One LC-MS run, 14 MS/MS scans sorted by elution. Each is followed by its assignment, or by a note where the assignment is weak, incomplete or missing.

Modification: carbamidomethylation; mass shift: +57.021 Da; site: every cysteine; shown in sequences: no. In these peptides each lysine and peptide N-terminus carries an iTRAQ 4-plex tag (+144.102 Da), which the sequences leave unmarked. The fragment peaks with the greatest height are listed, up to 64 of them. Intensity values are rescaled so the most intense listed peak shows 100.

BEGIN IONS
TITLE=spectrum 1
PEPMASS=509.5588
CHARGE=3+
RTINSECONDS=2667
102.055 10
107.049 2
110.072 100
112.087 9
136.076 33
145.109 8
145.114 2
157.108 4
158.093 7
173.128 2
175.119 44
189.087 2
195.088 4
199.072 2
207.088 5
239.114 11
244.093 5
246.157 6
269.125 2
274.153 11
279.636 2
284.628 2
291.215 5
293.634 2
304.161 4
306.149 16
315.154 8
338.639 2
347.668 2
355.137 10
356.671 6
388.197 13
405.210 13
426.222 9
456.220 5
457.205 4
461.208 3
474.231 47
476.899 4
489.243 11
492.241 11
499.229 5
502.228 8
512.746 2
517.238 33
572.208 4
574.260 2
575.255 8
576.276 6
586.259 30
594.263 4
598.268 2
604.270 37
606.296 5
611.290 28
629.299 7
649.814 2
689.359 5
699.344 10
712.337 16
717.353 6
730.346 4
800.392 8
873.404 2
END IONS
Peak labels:
- 102.06: imm. E
- 110.07: imm. H
- 112.09: imm. R-NH3
- 145.11: cleaved tag
- 157.11: y1-H2O
- 158.09: y1-NH3
- 175.12: y1
- 239.11: int(TH)
- 244.09: int(NE)
- 246.16: a1
- 274.15: b1
- 304.16: y2
- 306.15: y5-H3PO4++
- 355.14: y5++
- 356.67: y6-H3PO4++
- 388.20: b2
- 405.21: y3
- 474.23: y4-H3PO4
- 476.90: prec-H3PO4+++
- 489.24: a3
- 499.23: b3-H2O
- 512.75: b8-H3PO4++
- 517.24: b3
- 572.21: y4
- 576.28: a4
- 586.26: b4-H2O
- 604.27: b4
- 611.29: y5-H3PO4
- 689.36: a5
- 699.34: b5-H2O
- 712.34: y6-H3PO4
- 717.35: b5
- 800.39: b6-H2O
Call: ENESLTHS(ph)TER - confident, 98%
Stretches of unproven order: none

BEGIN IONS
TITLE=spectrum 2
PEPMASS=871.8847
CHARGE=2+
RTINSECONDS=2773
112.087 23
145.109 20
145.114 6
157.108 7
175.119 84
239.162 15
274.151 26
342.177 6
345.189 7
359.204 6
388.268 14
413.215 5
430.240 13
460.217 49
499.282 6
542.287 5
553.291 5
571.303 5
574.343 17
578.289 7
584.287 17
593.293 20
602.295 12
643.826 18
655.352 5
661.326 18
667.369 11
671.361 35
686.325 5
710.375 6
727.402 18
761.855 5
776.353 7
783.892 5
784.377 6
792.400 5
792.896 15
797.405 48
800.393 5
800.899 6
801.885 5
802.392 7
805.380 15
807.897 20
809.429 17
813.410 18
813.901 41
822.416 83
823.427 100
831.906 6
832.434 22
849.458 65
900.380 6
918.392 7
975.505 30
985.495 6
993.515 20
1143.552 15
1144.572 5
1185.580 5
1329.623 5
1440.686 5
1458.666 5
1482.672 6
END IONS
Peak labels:
- 112.09: imm. R-NH3
- 145.11: cleaved tag
- 157.11: y1-H2O
- 175.12: y1
- 274.15: b1
- 345.19: b2
- 460.22: b3
- 542.29: y4-NH3
- 553.29: int(PAPMR)
- 593.29: y12-H3PO4++
- 686.33: y14-H3PO4++
- 710.38: y6-NH3
- 727.40: y6
- 797.41: y7-NH3
- 918.39: b9-H3PO4
- 1185.58: y12-H3PO4
Call: EADGT(ph)GSSSPAPMRR - unlikely, 25% / EADGTGSSS(ph)PAPMRR - unlikely, 25% / EADGTGSS(ph)SPAPMRR - unlikely, 20% / EADGTGS(ph)SSPAPMRR - unlikely, 15%
Localization is not certain.

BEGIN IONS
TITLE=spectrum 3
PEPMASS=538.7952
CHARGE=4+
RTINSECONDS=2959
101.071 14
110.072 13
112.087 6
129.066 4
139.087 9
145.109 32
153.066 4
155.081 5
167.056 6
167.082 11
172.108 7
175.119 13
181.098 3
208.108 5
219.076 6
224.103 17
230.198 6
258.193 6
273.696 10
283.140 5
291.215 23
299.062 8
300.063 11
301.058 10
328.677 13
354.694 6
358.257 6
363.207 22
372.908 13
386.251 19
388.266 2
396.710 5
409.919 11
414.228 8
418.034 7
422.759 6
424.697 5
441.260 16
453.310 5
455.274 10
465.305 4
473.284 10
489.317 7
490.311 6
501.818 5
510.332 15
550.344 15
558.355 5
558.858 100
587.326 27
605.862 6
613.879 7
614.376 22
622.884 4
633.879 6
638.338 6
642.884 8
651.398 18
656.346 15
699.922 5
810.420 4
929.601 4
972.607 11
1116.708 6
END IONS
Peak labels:
- 101.07: imm. Q
- 112.09: imm. R-NH3
- 129.07: int(GA)
- 145.11: cleaved tag
- 155.08: int(PG)
- 230.20: a1
- 258.19: b1
- 283.14: int(PGQ)
- 291.22: y1
- 358.26: a3
- 372.91: y7+++
- 386.25: b3
- 453.31: y5++
- 455.27: b4-H2O
- 473.28: b4
- 501.82: y6-NH3++
- 510.33: y6++
- 550.34: y7-NH3++
- 558.86: y7++
- 587.33: b5
- 613.88: y8-H2O++
- 614.38: y8-NH3++
- 622.88: y8++
- 642.88: y9-NH3++
- 651.40: y9++
- 656.35: b6-H3PO4
- 699.92: y10++
- 810.42: b8-H3PO4
- 1116.71: y7
Call: LGASNS(ph)PGQPNSVKRK - confident, 99%
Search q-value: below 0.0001; Stretches of unproven order: G2-A3, S12-R15

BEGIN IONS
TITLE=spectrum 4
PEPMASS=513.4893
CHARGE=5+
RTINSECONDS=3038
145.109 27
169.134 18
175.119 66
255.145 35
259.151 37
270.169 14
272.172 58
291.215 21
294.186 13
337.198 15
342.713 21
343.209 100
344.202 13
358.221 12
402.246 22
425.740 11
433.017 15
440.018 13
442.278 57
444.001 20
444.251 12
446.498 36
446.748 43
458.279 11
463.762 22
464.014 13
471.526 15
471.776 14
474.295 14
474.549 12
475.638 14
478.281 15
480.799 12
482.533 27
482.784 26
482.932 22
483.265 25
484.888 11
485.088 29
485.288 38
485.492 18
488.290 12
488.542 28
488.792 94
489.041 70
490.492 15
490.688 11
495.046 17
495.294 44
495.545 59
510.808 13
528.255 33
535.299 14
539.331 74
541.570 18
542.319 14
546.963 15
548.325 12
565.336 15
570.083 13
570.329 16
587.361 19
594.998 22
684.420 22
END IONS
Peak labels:
- 145.11: cleaved tag
- 175.12: y1
- 255.15: y2-NH3
- 259.15: b1
- 270.17: y5++
- 272.17: y2
- 343.21: y3
- 358.22: b6+++
- 442.28: y4
- 528.26: b4
- 539.33: y5
Call: NPGDKKPVKSETS(ph)PVAPR - likely, 80% / NPGDKKPVKSET(ph)SPVAPR - unlikely, 5% / something else - unlikely, 15%
Localization is not certain.

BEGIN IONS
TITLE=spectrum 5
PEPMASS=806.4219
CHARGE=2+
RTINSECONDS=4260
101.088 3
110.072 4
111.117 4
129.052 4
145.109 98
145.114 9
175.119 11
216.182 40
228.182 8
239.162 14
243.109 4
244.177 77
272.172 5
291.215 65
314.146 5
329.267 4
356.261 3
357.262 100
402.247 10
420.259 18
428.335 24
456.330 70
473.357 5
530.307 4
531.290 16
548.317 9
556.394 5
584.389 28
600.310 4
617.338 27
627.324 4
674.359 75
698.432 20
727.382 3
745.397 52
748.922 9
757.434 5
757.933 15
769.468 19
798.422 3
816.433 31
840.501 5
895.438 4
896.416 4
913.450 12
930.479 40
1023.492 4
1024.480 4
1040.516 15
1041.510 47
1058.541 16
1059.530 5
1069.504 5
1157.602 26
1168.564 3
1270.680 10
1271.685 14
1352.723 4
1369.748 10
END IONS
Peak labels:
- 145.11: cleaved tag
- 216.18: a1
- 243.11: int(QN)
- 244.18: b1
- 291.22: y1
- 314.15: int(QNA)
- 329.27: a2
- 357.26: b2
- 402.25: y2-H2O
- 420.26: y2
- 428.34: a3
- 456.33: b3
- 530.31: y3-H2O
- 531.29: y3-NH3
- 548.32: y3
- 556.39: a4
- 584.39: b4
- 617.34: y4-H3PO4
- 674.36: y5-H3PO4
- 698.43: b5
- 745.40: y6-H3PO4
- 757.43: prec-H3PO4++
- 769.47: b6
- 816.43: y7-H3PO4
- 840.50: b7
- 930.48: y8-H3PO4
- 1058.54: y9-H3PO4
- 1157.60: y10-H3PO4
- 1270.68: y11-H3PO4
- 1271.69: y11-H3PO4 M+1
Call: VLVQNAAGS(ph)QEK - confident, 99%
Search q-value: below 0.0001; Stretches of unproven order: G8-S9

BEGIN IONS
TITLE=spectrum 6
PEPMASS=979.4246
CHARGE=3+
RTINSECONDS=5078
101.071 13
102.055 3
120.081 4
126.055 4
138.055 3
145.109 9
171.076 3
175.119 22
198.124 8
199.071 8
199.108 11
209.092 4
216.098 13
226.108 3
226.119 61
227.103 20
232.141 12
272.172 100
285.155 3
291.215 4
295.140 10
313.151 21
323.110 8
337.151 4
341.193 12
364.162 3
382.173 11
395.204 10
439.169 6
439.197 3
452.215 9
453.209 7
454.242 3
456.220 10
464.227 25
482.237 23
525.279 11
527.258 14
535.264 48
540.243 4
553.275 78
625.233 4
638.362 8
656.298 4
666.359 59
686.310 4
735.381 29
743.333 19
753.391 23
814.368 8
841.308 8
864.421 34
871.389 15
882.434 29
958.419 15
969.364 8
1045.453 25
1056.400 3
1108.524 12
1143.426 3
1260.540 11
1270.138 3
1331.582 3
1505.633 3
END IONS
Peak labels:
- 101.07: imm. Q
- 102.06: imm. E
- 145.11: cleaved tag
- 175.12: y1
- 198.12: int(PQ-CO)
- 199.11: int(EP-CO)
- 209.09: int(EP-H2O)
- 216.10: int(QS)
- 226.12: int(PQ)
- 227.10: int(EP)
- 232.14: b1
- 272.17: y2
- 295.14: int(PQS-H2O)
- 313.15: int(PQS)
- 341.19: y3-H3PO4
- 395.20: b2
- 439.17: y3
- 452.22: int(PEPQ)
- 454.24: a3
- 456.22: y4-H3PO4
- 464.23: b3-H2O
- 482.24: b3
- 525.28: a4
- 527.26: y5-H3PO4
- 535.26: b4-H2O
- 553.28: b4
- 625.23: y5
- 638.36: a5
- 656.30: y6-H3PO4
- 666.36: b5
- 735.38: b6-H2O
- 743.33: y7-H3PO4
- 753.39: b6
- 814.37: y8-H3PO4
- 841.31: y7
- 864.42: b7-H2O
- 871.39: y9-H3PO4
- 882.43: b7
- 958.42: y10-H3PO4
- 969.36: y9
- 1045.45: y11-H3PO4
- 1056.40: y10
- 1108.52: b9
- 1143.43: y11
- 1260.54: y13-H3PO4
- 1331.58: y14-H3PO4
- 1505.63: y16-H3PO4
Call: SYSALSEPEPQSSASQSSGASEADS(ph)PR - confident, 99%
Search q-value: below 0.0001; Stretches of unproven order: P8-E9, P10-Q16, G19-A20, S21-E22, A23-D24

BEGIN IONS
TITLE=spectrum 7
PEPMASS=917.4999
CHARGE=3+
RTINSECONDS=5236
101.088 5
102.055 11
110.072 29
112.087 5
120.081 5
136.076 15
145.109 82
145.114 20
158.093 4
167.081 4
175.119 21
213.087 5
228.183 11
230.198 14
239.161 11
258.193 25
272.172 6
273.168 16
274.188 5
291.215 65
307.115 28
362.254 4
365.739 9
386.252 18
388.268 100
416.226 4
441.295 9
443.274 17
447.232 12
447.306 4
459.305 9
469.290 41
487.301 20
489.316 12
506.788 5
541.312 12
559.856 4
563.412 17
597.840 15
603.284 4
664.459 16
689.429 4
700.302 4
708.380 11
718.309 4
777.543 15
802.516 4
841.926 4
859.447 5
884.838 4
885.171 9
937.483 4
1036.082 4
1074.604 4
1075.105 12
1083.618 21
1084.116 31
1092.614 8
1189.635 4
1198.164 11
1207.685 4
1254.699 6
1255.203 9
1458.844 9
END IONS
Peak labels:
- 102.06: imm. E
- 112.09: imm. R-NH3
- 145.11: cleaved tag
- 230.20: a1
- 258.19: b1
- 274.19: y1-NH3
- 291.22: y1
- 386.25: b3
- 459.31: a4
- 469.29: b4-H2O
- 487.30: b4
- 506.79: b10++
- 559.86: y7++
- 563.41: y2
- 597.84: b12-H3PO4++
- 664.46: y3
- 777.54: y4
- 884.84: prec-H3PO4+++
- 885.17: prec-H3PO4+++ M+1
- 1083.62: y18-H3PO4++
- 1084.12: y18-H3PO4++ M+1
- 1198.16: y21-H3PO4++
- 1458.84: y10
Call: IAGTPGTGGRLS(ph)PENNQVLTKK - probable, 85% / something else - unlikely, 15%
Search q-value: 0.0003; Stretches of unproven order: A2-G3, P5-R10, L11-S12, P13-N15, N16-V18

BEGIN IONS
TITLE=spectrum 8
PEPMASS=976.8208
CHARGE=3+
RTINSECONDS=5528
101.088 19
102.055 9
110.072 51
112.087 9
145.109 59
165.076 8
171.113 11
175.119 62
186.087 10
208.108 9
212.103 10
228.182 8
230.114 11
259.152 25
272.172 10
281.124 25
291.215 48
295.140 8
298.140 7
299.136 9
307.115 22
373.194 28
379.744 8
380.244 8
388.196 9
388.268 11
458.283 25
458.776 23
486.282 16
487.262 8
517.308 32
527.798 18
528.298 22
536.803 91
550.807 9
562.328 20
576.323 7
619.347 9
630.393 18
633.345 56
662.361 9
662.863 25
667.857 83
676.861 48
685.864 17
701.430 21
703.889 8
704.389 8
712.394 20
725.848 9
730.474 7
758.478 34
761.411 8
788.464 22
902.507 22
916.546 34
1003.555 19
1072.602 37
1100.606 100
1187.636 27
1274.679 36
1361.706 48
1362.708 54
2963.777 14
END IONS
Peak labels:
- 112.09: imm. R-NH3
- 145.11: cleaved tag
- 175.12: y1
- 212.10: int(PN)
- 230.11: int(TQ)
- 259.15: b1
- 281.12: int(PNS-H2O)
- 299.14: int(PNS)
- 373.19: b2
- 379.74: b4++
- 458.28: a3
- 458.78: b6++
- 486.28: b3
- 517.31: y4
- 536.80: b8-H3PO4++
- 550.81: y10++
- 630.39: y5
- 685.86: b11-H3PO4++
- 701.43: y6
- 725.85: b11-H2O++
- 758.48: b4
- 788.46: y7
- 902.51: y8
- 916.55: b6
- 1003.56: y9
- 1072.60: b8-H3PO4
- 1100.61: y10
- 1187.64: y11
- 1274.68: y12
- 1361.71: y13
- 1362.71: y13 M+1
Call: NNIKTGSS(ph)PNSVSSSPTNSAITQLR - possible, 60% / NNIKTGS(ph)SPNSVSSSPTNSAITQLR - unlikely, 25%
Localization is not certain.

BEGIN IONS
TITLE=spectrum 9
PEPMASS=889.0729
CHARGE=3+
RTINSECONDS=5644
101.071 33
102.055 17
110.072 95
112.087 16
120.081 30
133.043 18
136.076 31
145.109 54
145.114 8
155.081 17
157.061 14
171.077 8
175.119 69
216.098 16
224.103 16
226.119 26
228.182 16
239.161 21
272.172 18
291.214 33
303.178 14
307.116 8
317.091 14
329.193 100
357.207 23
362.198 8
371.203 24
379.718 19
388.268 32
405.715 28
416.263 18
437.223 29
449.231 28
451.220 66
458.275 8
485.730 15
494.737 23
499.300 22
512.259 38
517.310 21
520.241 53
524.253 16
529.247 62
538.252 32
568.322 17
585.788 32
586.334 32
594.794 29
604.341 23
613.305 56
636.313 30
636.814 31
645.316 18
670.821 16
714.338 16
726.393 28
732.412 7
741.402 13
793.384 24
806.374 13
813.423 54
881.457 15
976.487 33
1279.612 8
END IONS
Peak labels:
- 101.07: imm. Q
- 110.07: imm. H
- 112.09: imm. R-NH3
- 133.04: imm. C(cam)
- 136.08: imm. Y
- 145.11: cleaved tag
- 155.08: int(PG)
- 175.12: y1
- 216.10: int(SQ)
- 303.18: b2
- 329.19: y3
- 362.20: b6-H2O++
- 371.20: b6++
- 388.27: a3
- 416.26: b3
- 451.22: b7++
- 485.73: b8-H2O++
- 494.74: b8++
- 499.30: b4-H2O
- 512.26: y6-H3PO4
- 517.31: b4
- 529.25: b9-H2O++
- 538.25: b9++
- 585.79: b10-H2O++
- 586.33: b5-H2O
- 594.79: b10++
- 604.34: b5
- 613.31: y7-H3PO4
- 636.31: b11-H2O++
- 636.81: b11-H2O++ M+1
- 645.32: b11++
- 726.39: y8-H3PO4
- 741.40: b6
- 813.42: y9-H3PO4
- 976.49: y10-H3PO4
Call: GTLTSHCSSLTSSQYSLTGGS(ph)PGR - confident, 99%
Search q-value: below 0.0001; Stretches of unproven order: G1-T2, S12-S21, P22-G23

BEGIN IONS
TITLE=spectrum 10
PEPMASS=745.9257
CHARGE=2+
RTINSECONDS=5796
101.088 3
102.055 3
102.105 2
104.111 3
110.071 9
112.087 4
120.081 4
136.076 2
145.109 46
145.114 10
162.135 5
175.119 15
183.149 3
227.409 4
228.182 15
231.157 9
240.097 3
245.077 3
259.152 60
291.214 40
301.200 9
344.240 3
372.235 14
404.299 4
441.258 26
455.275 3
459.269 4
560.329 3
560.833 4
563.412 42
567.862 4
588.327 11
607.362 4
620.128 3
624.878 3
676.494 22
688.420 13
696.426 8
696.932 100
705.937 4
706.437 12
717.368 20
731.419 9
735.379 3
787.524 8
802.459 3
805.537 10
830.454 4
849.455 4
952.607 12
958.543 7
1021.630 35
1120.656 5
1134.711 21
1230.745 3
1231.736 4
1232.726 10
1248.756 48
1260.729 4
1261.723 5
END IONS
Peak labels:
- 102.06: imm. E
- 120.08: imm. F
- 145.11: cleaved tag
- 231.16: a1
- 259.15: b1
- 291.21: y1
- 344.24: a2
- 372.24: b2
- 441.26: b3-H3PO4
- 563.41: y2
- 567.86: y7-H3PO4++
- 588.33: b4-H3PO4
- 676.49: y3
- 696.93: prec-H3PO4++
- 717.37: b5-H3PO4
- 787.52: y4-H2O
- 805.54: y4
- 830.45: b6-H3PO4
- 952.61: y5
- 1021.63: y6-H3PO4
- 1134.71: y7-H3PO4
Call: NLS(ph)FEIKK - confident, 99%
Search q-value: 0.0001; Stretches of unproven order: none

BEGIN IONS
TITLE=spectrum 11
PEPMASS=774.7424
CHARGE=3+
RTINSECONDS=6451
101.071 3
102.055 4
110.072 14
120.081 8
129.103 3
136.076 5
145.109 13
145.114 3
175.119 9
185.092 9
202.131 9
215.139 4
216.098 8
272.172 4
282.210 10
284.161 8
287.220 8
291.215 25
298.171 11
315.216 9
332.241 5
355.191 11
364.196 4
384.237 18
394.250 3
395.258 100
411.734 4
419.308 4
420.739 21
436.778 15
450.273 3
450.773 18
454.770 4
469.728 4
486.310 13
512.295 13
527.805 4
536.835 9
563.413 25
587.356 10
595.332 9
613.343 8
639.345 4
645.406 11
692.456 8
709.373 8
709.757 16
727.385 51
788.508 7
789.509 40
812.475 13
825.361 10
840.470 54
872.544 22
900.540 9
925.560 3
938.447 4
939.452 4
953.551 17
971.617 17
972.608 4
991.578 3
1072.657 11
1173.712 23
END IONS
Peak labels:
- 101.07: imm. Q
- 102.06: imm. E
- 145.11: cleaved tag
- 202.13: b1
- 215.14: int(IT)
- 216.10: int(TN)
- 282.21: y2++
- 287.22: a2
- 291.22: y1
- 315.22: b2
- 384.24: b3-H3PO4
- 395.26: y4++
- 436.78: y5-H3PO4++
- 486.31: y6-H3PO4++
- 512.30: b4-H3PO4
- 536.84: y7-H3PO4++
- 563.41: y2
- 587.36: y8-H3PO4++
- 613.34: b5-H3PO4
- 692.46: y3
- 727.39: b6-H3PO4
- 789.51: y4
- 825.36: b6
- 840.47: b7-H3PO4
- 872.54: y5-H3PO4
- 938.45: b7
- 939.45: b7 M+1
- 953.55: b8-H3PO4
- 971.62: y6-H3PO4
- 1072.66: y7-H3PO4
- 1173.71: y8-H3PO4
Call: GIS(ph)QTNLITTVT(ph)PEKK - probable, 95%
Stretches of unproven order: S3-N6, I8-T12

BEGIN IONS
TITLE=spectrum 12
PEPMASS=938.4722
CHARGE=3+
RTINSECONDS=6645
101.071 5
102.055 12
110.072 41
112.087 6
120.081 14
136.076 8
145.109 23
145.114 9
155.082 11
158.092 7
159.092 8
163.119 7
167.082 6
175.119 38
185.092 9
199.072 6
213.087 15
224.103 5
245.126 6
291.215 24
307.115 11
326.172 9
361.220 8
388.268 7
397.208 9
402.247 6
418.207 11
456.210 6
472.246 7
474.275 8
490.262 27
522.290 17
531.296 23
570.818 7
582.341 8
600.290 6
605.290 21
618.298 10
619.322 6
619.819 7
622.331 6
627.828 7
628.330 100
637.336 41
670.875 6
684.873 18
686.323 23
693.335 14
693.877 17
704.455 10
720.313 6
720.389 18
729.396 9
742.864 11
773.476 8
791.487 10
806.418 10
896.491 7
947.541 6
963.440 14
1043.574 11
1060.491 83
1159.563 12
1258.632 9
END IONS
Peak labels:
- 102.06: imm. E
- 112.09: imm. R-NH3
- 145.11: cleaved tag
- 155.08: int(PG)
- 158.09: y1-NH3
- 175.12: y1
- 185.09: int(PD-CO)
- 213.09: int(PD)
- 245.13: y2-NH3
- 326.17: int(PDL)
- 361.22: y3
- 397.21: int(PDLA)
- 456.21: int(PGSVD)
- 474.28: b7-H3PO4++
- 490.26: y4
- 531.30: b8-H3PO4++
- 605.29: y5
- 637.34: b10-H3PO4++
- 686.32: b10++
- 693.88: b11-H3PO4++
- 704.46: b4
- 720.31: y6
- 729.40: b12-H3PO4++
- 742.86: b11++
- 773.48: b5-H2O
- 791.49: b5
- 947.54: b7-H3PO4
- 963.44: y9
- 1060.49: y10
- 1159.56: b8
- 1258.63: y12
Call: SKSISS(ph)SNPDLAVVPGSVDDEVSR - possible, 45% / SKSISSS(ph)NPDLAVVPGSVDDEVSR - possible, 40% / something else - unlikely, 15%
Localization is not certain.

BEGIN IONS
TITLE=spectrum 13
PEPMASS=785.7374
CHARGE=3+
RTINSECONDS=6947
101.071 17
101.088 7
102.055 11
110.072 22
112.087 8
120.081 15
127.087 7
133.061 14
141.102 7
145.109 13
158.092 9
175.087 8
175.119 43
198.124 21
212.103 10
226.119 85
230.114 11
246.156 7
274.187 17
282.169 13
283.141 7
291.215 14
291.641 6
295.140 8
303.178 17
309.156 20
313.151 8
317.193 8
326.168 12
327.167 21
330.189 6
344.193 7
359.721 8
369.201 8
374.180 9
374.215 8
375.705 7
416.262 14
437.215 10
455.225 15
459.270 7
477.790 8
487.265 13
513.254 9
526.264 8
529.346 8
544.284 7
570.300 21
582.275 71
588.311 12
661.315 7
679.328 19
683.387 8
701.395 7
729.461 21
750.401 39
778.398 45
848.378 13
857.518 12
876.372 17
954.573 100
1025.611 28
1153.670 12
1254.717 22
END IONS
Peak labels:
- 101.07: imm. Q
- 110.07: imm. H
- 112.09: imm. R-NH3
- 145.11: cleaved tag
- 158.09: y1-NH3
- 175.12: y1
- 198.12: int(PQ-CO)
- 212.10: int(QT-H2O)
- 226.12: int(PQ)
- 230.11: int(QT)
- 246.16: y2
- 282.17: b1
- 291.64: b5-H3PO4++
- 295.14: int(PQS-H2O)
- 303.18: y3
- 309.16: int(PQT-H2O)
- 313.15: int(PQS)
- 327.17: int(PQT)
- 369.20: b2
- 416.26: y4
- 455.23: int(PQTQ)
- 477.79: y9++
- 513.25: b4
- 526.26: int(PQTQA)
- 529.35: y5
- 582.28: b5-H3PO4
- 679.33: b6-H3PO4
- 729.46: y7
- 778.40: b7-H3PO4
- 848.38: b15-H2O++
- 857.52: y8
- 876.37: b7
- 954.57: y9
- 1025.61: y10
- 1153.67: y11
- 1254.72: y12
Call: HSSGS(ph)PVPQTQAPQSLLLGAR - probable, 95%
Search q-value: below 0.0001; Stretches of unproven order: S3-G4, S5-V7, P8-Q9, S15-L16

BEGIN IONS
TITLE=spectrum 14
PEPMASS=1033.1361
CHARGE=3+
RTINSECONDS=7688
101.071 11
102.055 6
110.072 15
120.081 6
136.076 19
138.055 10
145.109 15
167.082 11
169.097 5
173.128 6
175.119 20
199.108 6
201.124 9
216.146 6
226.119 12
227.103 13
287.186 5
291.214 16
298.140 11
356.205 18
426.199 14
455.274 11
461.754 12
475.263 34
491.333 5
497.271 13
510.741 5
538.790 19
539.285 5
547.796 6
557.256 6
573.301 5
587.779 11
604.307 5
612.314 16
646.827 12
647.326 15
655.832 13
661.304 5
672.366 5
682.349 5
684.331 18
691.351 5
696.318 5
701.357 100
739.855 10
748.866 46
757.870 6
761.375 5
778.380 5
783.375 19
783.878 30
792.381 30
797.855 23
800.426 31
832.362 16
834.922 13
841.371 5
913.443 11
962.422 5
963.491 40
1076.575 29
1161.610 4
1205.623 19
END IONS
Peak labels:
- 101.07: imm. Q
- 102.06: imm. E
- 136.08: imm. Y
- 145.11: cleaved tag
- 173.13: int(SI-CO)
- 175.12: y1
- 199.11: int(PE-CO)
- 201.12: int(SI)
- 216.15: b1
- 227.10: int(PE)
- 287.19: b2
- 298.14: int(PEA)
- 356.21: b3-H3PO4
- 426.20: int(PEAQ)
- 455.27: b4-H3PO4
- 475.26: y4
- 510.74: b8-H3PO4++
- 538.79: y9++
- 604.31: y5
- 661.30: b11-H3PO4++
- 684.33: y6-NH3
- 701.36: y6
- 797.86: b14-H3PO4++
- 800.43: y7
- 841.37: b15-H3PO4++
- 962.42: b17-H3PO4++
- 963.49: y8
- 1076.58: y9
- 1205.62: y10
Call: AAS(ph)VRQNS(ph)ATESADSIEIYVPEAQTR - probable, 95%
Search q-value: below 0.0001; Stretches of unproven order: S3-I16, A23-T25

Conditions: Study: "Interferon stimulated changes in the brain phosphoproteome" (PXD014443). organism=Mus musculus. Sample details: material: primary astrocytes; extract: singly phosphorylated peptides; fraction: 2. Proteins were digested with trypsin. Instrument | Q Exactive.